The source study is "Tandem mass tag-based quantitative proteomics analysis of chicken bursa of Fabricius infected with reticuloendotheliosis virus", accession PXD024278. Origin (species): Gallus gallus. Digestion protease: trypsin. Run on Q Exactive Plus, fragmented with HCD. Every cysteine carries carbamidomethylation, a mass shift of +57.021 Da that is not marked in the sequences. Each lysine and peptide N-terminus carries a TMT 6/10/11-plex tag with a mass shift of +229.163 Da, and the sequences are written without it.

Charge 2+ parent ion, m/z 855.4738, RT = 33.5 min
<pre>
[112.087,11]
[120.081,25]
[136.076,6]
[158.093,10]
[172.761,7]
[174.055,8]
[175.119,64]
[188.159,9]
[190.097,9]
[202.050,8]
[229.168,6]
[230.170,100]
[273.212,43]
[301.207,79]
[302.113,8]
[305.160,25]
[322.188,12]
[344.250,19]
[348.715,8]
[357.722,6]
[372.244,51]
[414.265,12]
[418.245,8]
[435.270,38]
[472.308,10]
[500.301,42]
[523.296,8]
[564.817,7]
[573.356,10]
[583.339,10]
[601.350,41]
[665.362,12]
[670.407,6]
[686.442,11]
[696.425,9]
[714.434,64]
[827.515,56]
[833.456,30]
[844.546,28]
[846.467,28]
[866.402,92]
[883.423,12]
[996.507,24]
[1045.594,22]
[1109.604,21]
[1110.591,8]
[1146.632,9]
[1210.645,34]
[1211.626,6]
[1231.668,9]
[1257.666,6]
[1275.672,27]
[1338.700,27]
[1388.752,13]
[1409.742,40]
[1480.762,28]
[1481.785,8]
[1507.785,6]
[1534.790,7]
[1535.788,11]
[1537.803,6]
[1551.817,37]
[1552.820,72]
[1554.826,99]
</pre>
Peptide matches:
1) AAQTLLW[+31.9898]TELFR (90%)
Elemental formula: C76[13C]4H125N18[15N]O22
Theoretical neutral mass: 1708.9351 Da
Explained intensity: 70%
Cleavages seen: 11 of 11
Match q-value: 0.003
Protein match: NADH dehydrogenase [ubiquinone] iron-sulfur protein 8, mitochondrial (NDUFS8, A0A8V0ZIP4)
Residues: 87-98
Fragment matches: immonium R-NH3 (112.087), immonium F (120.081), y1-NH3+ (158.093), y1+ (175.119), whole tag (230.170), a1+ (273.212), b1+ (301.207), y2-NH3+ (305.160), y2+ (322.188), a2+ (344.250), b2+ (372.244), y3-NH3+ (418.245), y3+ (435.270), a3+ (472.308), b3+ (500.301), a4+ (573.356), b4-H2O+ (583.339), b4+ (601.350), y5+ (665.362), a5+ (686.442), b5-H2O+ (696.425), b5+ (714.434), b6+ (827.515), parent-H2O++ (846.467), y6-NH3+ (866.402), y6+ (883.423), y7+ (996.507), b7+ (1045.594), y8+ (1109.604), b8+ (1146.632), y9+ (1210.645), b9-H2O+ (1257.666), b9+ (1275.672), y10+ (1338.700), b10+ (1388.752), y11+ (1409.742)